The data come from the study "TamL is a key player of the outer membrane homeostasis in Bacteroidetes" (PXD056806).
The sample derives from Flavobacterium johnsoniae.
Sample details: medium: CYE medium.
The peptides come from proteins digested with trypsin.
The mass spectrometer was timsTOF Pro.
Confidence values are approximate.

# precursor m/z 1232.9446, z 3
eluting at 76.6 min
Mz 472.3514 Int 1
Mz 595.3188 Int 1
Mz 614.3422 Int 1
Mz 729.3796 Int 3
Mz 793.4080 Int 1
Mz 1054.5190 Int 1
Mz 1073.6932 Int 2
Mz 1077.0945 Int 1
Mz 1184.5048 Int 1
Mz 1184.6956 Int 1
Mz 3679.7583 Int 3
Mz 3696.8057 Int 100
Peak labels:
472.3514 → y4
1054.5190 → y18++
595.3188 → b6-H2O
3696.8057 → parent
Interpretation: TGINNLNATQNFSTISYC[+57.0215]LEPDGQKDDLDLVLK (0.60)